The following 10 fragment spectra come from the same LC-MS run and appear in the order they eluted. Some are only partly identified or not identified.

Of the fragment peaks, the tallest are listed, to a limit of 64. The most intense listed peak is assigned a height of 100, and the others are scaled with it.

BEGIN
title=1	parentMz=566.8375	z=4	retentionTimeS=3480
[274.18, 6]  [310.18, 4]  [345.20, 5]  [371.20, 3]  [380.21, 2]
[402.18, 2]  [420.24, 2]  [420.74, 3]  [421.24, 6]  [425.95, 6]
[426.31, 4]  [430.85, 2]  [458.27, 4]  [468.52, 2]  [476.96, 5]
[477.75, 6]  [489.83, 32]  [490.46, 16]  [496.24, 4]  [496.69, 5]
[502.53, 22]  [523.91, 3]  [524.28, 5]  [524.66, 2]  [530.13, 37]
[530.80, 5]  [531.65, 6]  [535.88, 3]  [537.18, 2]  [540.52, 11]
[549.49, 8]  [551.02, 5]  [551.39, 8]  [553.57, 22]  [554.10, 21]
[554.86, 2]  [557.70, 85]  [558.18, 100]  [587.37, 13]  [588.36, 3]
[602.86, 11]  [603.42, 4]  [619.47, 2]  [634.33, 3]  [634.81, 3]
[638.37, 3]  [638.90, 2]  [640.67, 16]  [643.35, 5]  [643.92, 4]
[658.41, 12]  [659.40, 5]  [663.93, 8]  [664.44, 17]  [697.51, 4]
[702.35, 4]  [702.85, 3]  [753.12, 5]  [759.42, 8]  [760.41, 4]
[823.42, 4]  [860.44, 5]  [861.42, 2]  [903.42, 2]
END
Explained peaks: 274.18 = y2 | 345.20 = y3 | 380.21 = y7^2+ | 458.27 = y4 | 489.83 = b3^2+ | 530.13 = y10^2+ | 587.37 = y5 | 588.36 = y5 isotope | 602.86 = b5^2+ | 643.35 = y12^2+ | 658.41 = y6 | 659.40 = y6 isotope | 759.42 = y7 | 760.41 = y7 isotope | 860.44 = y8 | 861.42 = y8 isotope
Call: [+304.2071]-QIK[+304.2071]PEAQTTAEIAVR picked at isotope +1
Assignment confidence: 0.99
Bonds covered: 9 of 14
Observed mass: 2263.321 Da (M+1 peak)

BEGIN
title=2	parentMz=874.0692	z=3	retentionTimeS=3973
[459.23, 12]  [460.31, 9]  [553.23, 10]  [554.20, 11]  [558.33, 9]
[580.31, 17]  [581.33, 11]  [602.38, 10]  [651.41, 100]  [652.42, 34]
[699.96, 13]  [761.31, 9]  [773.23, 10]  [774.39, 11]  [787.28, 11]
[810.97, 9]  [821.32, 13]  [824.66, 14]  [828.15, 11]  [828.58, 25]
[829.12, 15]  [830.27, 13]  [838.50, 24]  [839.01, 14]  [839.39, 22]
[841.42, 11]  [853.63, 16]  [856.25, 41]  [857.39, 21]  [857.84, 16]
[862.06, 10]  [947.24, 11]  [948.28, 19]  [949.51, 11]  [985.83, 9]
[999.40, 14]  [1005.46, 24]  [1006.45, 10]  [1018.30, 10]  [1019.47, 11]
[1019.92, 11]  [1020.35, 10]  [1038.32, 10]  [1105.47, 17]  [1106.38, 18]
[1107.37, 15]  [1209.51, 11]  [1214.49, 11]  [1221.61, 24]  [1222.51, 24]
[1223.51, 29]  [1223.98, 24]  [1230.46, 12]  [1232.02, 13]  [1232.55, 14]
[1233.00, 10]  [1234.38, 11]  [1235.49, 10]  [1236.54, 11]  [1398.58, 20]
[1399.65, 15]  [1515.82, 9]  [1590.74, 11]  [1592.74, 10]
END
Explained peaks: 459.23 = y3 | 553.23 = y9^2+ | 558.33 = y4 | 580.31 = b3 | 651.41 = b4 | 652.42 = b4 isotope | 787.28 = y6 | 1005.46 = b7 | 1006.45 = b7 isotope | 1018.30 = y8 | 1019.92 = y17^2+ | 1105.47 = y9 | 1221.61 = b9 | 1234.38 = y10 | 1235.49 = y10 isotope
Call: [+304.2071]-AGFAPEQSEYESAC[+57.0215]NDVFHR picked at isotope +2
Assignment confidence: 0.99
Bonds covered: 10 of 19
Observed mass: 2619.186 Da (M+2 peak)

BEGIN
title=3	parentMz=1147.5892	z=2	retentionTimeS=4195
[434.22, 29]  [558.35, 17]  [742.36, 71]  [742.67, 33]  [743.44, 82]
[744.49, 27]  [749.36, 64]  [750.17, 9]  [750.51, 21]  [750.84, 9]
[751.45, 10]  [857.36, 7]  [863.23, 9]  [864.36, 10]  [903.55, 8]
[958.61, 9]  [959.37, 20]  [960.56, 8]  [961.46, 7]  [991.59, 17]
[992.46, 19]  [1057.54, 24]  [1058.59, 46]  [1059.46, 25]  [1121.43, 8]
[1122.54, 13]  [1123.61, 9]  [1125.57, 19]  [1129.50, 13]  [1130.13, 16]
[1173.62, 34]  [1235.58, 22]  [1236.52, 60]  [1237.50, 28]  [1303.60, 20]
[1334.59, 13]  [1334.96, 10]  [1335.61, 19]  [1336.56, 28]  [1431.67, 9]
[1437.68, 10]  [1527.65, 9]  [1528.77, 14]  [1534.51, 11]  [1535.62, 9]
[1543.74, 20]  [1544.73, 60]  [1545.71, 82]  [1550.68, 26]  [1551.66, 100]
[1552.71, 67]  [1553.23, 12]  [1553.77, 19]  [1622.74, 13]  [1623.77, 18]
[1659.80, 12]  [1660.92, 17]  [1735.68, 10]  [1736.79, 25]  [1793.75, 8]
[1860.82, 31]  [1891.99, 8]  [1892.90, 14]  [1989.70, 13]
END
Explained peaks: 434.22 = b1 | 558.35 = y5 | 742.36 = y7 | 749.36 = b4 | 750.17 = b4 isotope | 857.36 = y8 | 864.36 = b5 | 958.61 = y9 | 992.46 = b6 | 1057.54 = y10 | 1121.43 = b7 | 1236.52 = b8 | 1237.50 = b8 isotope | 1335.61 = b9 | 1527.65 = y14-NH3 | 1544.73 = y14 | 1551.66 = b11 | 1552.71 = b11 isotope | 1622.74 = b12 | 1659.80 = y15 | 1735.68 = b13 | 1891.99 = b15
Call: [+304.2071]-ESLDN[+0.9840]QEDVTDALGVQVR picked at isotope +1
Assignment confidence: 0.65
Alternatives: [+304.2071]-ESLDNQ[+0.9840]EDVTDALGVQVR picked at isotope +1 (0.25)
Observed mass: 2293.164 Da (M+1 peak)

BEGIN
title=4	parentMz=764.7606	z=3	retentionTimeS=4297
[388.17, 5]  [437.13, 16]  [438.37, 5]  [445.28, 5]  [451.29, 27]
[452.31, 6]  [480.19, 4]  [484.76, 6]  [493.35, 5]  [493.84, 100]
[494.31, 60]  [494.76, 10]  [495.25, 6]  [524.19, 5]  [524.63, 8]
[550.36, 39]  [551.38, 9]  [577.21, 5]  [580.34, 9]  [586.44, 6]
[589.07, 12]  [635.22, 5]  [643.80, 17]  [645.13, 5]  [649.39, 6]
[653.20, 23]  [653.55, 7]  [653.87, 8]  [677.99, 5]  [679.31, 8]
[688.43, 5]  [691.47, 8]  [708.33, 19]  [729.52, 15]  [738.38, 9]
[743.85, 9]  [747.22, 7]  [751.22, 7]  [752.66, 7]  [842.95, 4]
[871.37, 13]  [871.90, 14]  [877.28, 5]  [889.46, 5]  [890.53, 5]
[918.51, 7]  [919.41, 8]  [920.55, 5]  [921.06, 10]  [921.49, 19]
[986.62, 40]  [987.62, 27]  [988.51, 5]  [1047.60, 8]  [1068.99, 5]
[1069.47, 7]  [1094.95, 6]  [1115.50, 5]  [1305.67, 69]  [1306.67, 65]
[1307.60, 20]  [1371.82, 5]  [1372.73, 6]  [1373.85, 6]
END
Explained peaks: 451.29 = y1 | 452.31 = y1 isotope | 493.84 = y6^2+ | 550.36 = y2 | 551.38 = y2 isotope | 589.07 = b9^2+ | 653.20 = b10^2+ | 871.90 = b14^2+ | 918.51 = b7 | 921.06 = b15^2+ | 986.62 = y6 | 987.62 = y6 isotope | 1047.60 = b8 | 1305.67 = b10 | 1306.67 = b10 isotope | 1373.85 = y9
Call: [+304.2071]-ASLEGGVEEEPPLEVK[+304.2071] picked at isotope +1
Assignment confidence: 0.99
Bonds covered: 6 of 15
Observed mass: 2291.260 Da (M+1 peak)

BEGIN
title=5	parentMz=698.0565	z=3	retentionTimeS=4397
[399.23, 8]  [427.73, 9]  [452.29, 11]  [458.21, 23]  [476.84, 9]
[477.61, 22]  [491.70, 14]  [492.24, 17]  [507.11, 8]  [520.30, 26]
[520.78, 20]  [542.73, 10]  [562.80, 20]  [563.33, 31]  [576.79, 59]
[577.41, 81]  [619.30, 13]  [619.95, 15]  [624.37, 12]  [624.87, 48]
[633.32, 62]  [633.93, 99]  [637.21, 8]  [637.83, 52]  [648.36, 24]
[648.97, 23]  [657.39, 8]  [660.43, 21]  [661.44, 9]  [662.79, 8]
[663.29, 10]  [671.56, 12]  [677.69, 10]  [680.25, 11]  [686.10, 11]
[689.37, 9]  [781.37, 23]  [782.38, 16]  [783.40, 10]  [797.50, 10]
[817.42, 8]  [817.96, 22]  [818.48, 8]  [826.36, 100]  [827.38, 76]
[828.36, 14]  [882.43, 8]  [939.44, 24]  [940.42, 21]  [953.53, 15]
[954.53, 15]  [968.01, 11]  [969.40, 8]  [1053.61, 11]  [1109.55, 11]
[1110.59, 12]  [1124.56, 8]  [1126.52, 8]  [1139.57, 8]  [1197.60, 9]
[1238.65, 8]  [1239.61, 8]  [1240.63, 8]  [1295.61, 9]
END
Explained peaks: 399.23 = b4^2+ | 427.73 = b5^2+ | 458.21 = y4 | 491.70 = b6^2+ | 520.30 = b7^2+ | 576.79 = b8^2+ | 619.30 = y12^2+ | 624.87 = b9-H2O^2+ or b9-NH3^2+ | 633.32 = b9^2+ | 660.43 = b3 | 661.44 = b3 isotope | 797.50 = b4 | 817.42 = b13^2+ | 826.36 = y8 | 882.43 = b14^2+ | 939.44 = y9 | 1109.55 = y11
Call: [+304.2071]-ELLHGQGLLPVGDEGPR picked at isotope +1
Assignment confidence: 0.98
Bonds covered: 9 of 16
Observed mass: 2091.148 Da (M+1 peak)

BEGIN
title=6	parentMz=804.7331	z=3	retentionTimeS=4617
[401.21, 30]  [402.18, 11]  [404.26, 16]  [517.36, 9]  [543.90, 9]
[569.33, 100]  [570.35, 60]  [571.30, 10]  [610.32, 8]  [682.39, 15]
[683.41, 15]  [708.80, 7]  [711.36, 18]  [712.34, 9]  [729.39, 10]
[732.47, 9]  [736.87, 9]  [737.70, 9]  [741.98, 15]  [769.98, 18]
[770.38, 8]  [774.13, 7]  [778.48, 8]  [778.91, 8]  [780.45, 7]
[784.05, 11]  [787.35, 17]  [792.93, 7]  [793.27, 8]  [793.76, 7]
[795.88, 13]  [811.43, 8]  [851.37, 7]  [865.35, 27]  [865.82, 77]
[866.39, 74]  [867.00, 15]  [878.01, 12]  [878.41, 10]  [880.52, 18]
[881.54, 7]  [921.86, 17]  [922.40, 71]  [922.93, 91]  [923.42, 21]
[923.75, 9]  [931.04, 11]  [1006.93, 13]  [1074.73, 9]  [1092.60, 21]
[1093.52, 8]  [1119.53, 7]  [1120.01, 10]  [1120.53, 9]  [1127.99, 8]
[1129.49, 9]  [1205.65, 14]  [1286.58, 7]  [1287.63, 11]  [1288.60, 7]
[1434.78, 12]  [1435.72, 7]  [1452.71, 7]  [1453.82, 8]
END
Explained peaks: 401.21 = y3 | 402.18 = y3 isotope | 569.33 = y5 | 610.32 = b3 | 682.39 = y6 | 711.36 = b4 | 712.34 = b4 isotope | 736.87 = b10^2+ | 780.45 = a5 | 811.43 = y7 | 865.82 = b12^2+ | 922.40 = b13^2+ | 1286.58 = b9
Call: [+304.2071]-YAATPAYDEWQELPAPER picked at isotope +1
Assignment confidence: 0.85
Bonds covered: 8 of 17
Observed mass: 2411.177 Da (M+1 peak)

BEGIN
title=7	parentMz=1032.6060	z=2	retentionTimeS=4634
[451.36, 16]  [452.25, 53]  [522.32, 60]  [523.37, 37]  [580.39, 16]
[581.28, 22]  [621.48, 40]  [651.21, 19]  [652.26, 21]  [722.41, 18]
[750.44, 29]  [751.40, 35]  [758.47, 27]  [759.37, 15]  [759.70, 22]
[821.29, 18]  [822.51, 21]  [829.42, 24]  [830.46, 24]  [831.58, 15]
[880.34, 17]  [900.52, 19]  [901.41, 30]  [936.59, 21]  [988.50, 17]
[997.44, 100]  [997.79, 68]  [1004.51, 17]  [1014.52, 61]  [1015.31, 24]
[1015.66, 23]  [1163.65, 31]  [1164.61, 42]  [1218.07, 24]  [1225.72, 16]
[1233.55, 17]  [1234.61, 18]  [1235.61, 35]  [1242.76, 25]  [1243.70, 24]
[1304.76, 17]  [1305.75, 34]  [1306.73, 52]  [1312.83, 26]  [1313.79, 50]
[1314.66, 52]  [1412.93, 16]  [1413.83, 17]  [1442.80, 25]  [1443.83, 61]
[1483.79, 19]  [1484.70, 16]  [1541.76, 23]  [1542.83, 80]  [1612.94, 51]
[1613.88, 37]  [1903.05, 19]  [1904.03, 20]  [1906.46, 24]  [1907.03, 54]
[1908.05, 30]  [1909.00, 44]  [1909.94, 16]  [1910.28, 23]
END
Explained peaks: 451.36 = y1 | 452.25 = b1 | 522.32 = y2 | 580.39 = b2 | 621.48 = y3 | 750.44 = b4 | 758.47 = y4 | 759.37 = y4 isotope | 829.42 = y5 | 900.52 = y6 | 936.59 = b6 | 1163.65 = b8 | 1225.72 = y9-NH3 | 1234.61 = b9 | 1242.76 = y9 | 1243.70 = y9 isotope | 1305.75 = b10 | 1313.79 = y10 | 1412.93 = y11 | 1413.83 = y11 isotope | 1442.80 = b11 | 1483.79 = y12 | 1484.70 = y12 isotope | 1541.76 = b12 | 1612.94 = b13 | 1613.88 = b13 isotope
Call: [+304.2071]-FQAVAN[+0.9840]NLAAHVAK[+304.2071] picked at isotope +1
Assignment confidence: 0.80
Alternatives: [+304.2071]-FQAVANN[+0.9840]LAAHVAK[+304.2071] picked at isotope +1 (0.05)
Observed mass: 2063.197 Da (M+1 peak)

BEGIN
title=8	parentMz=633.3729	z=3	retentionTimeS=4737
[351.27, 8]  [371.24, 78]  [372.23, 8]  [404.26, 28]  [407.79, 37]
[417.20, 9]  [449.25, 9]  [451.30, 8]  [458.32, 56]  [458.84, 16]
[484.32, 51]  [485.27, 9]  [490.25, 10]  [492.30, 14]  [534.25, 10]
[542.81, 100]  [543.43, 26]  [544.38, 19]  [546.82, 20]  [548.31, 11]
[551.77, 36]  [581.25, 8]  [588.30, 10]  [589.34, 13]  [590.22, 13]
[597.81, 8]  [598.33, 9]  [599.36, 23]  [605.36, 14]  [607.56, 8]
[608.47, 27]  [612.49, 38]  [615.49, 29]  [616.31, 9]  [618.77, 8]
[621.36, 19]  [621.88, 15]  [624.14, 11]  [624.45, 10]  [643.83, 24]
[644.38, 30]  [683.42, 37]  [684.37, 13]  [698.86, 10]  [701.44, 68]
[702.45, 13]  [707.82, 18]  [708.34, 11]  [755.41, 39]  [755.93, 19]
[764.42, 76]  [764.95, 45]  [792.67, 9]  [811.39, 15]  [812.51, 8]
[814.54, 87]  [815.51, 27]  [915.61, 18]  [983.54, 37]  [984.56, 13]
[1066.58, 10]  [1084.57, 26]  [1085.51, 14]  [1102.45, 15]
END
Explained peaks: 351.27 = b4^2+ | 371.24 = y3 | 372.23 = y3 isotope | 404.26 = b1 | 484.32 = y4 | 485.27 = y4 isotope | 492.30 = y9^2+ | 542.81 = y10^2+ | 588.30 = b3 | 599.36 = y11^2+ or b9-H2O^2+ | 608.47 = b9^2+ | 612.49 = y5 | 643.83 = b10^2+ | 683.42 = y6 | 684.37 = y6 isotope | 701.44 = b4 | 702.45 = b4 isotope | 707.82 = b11^2+ | 755.41 = b12-H2O^2+ | 764.42 = b12^2+ | 811.39 = y7 | 812.51 = y7 isotope | 814.54 = b5 | 815.51 = b5 isotope | 915.61 = b6 | 983.54 = y9 | 984.56 = y9 isotope | 1066.58 = y10-H2O | 1084.57 = y10 | 1085.51 = y10 isotope
Call: [+304.2071]-VPSLITN[+0.9840]GQAQLPVR
Assignment confidence: 0.95
Precursor error: +0.6 ppm
Bonds covered: 10 of 14
Observed mass: 1897.097 Da

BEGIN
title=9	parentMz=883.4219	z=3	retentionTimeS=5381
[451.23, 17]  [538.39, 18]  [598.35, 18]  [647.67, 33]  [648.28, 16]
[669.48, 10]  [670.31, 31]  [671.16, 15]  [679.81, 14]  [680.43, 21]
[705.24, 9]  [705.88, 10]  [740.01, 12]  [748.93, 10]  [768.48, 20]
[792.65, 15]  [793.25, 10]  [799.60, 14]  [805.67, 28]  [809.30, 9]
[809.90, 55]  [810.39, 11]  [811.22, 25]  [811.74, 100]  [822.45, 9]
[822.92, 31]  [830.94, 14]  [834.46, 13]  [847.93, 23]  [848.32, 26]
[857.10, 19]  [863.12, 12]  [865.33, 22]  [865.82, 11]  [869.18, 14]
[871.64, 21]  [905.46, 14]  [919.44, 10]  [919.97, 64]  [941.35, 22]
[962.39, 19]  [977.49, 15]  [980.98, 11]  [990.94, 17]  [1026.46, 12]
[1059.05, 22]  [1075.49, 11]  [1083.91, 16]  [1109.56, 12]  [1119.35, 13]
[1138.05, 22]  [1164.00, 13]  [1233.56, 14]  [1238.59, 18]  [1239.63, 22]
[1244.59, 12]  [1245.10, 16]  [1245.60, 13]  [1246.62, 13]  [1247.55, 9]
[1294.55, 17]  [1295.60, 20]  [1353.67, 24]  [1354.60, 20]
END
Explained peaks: 647.67 = y12^2+ | 670.31 = y6 | 671.16 = y6 isotope | 705.24 = y13^2+ | 822.92 = b12-H2O^2+ | 905.46 = b5 | 962.39 = b6 | 1075.49 = b7 | 1238.59 = b8 | 1294.55 = y12 | 1353.67 = b9 | 1354.60 = b9 isotope
Call: [+304.2071]-GWDLEGLYDPDPDSIGTSYSR picked at isotope +1
Assignment confidence: 0.55
Observed mass: 2647.244 Da (M+1 peak)

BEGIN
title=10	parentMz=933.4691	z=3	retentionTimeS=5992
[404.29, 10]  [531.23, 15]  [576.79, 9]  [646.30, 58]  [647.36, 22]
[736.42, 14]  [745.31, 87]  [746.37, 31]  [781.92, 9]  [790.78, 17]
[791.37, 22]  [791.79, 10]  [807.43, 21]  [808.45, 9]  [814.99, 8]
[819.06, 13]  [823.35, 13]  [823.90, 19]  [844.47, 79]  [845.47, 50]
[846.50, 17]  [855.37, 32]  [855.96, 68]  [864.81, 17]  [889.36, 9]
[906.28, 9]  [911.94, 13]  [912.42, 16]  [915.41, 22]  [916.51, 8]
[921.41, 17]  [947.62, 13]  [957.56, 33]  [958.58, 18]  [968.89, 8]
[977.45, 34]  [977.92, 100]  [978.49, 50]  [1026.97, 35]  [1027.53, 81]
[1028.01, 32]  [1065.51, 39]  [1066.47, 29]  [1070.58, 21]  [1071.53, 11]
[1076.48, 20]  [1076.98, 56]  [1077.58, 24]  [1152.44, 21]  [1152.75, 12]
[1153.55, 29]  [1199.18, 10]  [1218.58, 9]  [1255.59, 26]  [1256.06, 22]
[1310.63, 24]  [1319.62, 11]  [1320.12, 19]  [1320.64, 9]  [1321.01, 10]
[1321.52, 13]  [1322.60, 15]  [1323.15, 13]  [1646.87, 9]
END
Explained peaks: 404.29 = b1 | 531.23 = y4 | 646.30 = y5 | 736.42 = b4 | 745.31 = y6 | 746.37 = y6 isotope | 781.92 = b12-H2O^2+ | 790.78 = b12^2+ | 807.43 = b5 | 808.45 = b5 isotope | 823.90 = y14^2+ | 844.47 = y7 | 845.47 = y7 isotope | 855.37 = b13-H2O^2+ | 911.94 = b14-H2O^2+ | 921.41 = b14^2+ | 957.56 = y8 | 958.58 = y8 isotope | 977.92 = b15^2+ | 1026.97 = b16^2+ | 1065.51 = b7 | 1066.47 = b7 isotope | 1070.58 = y9 | 1071.53 = y9 isotope | 1076.98 = b17^2+ | 1152.44 = b8 | 1255.59 = b20^2+
Call: [+304.2071]-VC[+57.0215]TAAEESPDDTFLIVVDEINR picked at isotope +1
Assignment confidence: 0.99
Bonds covered: 13 of 21
Observed mass: 2797.385 Da (M+1 peak)

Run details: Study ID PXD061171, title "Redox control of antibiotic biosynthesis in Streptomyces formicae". Taxon: Streptomyces formicae. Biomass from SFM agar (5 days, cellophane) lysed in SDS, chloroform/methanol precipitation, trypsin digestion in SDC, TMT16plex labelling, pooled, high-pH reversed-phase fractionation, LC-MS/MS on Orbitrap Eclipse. Sample details: material: whole-cell biomass; medium: SFM agar; time: 5 days growth. Proteolytic enzyme: trypsin. Fragmentation: CID; instrument: Orbitrap Eclipse. MS2 resolution: low (0.5 m/z tolerance).